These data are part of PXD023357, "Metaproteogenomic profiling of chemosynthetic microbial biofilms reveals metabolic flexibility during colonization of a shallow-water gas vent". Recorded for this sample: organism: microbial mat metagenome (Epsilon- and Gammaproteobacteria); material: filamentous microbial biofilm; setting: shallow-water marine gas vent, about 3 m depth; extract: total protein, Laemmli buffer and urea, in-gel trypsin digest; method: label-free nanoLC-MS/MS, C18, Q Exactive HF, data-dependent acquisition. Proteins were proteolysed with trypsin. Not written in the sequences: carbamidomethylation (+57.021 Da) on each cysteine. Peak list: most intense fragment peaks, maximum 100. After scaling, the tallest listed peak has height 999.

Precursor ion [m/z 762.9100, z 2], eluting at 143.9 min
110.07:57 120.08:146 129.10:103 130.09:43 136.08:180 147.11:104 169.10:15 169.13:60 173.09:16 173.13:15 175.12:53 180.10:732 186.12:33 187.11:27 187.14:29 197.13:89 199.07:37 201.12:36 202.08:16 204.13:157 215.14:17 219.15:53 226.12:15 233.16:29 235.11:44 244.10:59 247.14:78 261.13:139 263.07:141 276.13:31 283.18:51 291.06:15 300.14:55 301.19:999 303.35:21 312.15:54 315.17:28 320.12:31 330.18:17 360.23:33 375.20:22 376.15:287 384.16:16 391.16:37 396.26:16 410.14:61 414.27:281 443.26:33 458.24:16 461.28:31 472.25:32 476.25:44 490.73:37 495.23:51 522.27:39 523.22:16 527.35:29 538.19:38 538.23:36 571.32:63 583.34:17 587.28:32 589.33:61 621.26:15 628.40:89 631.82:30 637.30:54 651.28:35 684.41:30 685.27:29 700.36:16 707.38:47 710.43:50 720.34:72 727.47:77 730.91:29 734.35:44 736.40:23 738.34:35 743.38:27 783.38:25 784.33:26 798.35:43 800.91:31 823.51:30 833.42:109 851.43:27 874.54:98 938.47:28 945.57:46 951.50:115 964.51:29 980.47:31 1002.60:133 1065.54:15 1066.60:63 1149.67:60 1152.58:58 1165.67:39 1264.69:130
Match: LM(+15.99)DFGAFVTILPGK
Match probability: 0.50
Competing matches: IM(+15.99)DFGAFVTILPGK [0.50]
The I/L forms fit the peaks equally well.
Precursor neutral mass: 1523.805 Da
Ion assignments for the first candidate: 301.19 y3, 376.15 b3, 414.27 y4, 204.13 y2, 120.08 immonium F, 263.07 internal M(+15.99)D, 261.13 b2, 1002.60 y10, 1264.69 y12, 833.42 b8-CH4SO, 147.11 y1, 129.10 y1-H2O, 874.54 y8, 197.13 b2-CH4SO, 628.40 y6, 247.14 internal FV, 727.47 y7, 410.14 internal M(+15.99)DF, 1149.67 y11, 312.15 b3-CH4SO, 219.15 internal FV-CO, 283.18 y3-H2O, 495.23 a4, 945.57 y9, 734.35 b7-CH4SO, 798.35 b7, 130.09 y1-NH3, 391.16 internal DFGA, 201.12 internal VT, 651.28 b6, 186.12 y2-H2O, 587.28 b6-CH4SO, 320.12 internal DFG, 276.13 internal FGA, 461.28 internal FVTI, 187.14 internal TI-CO, 730.91 prec-CH4SO++, 527.35 y5, 187.11 y2-NH3, 375.20 internal GAFV, 215.14 internal TI, 396.26 y4-H2O, 523.22 b4, 173.13 internal VT-CO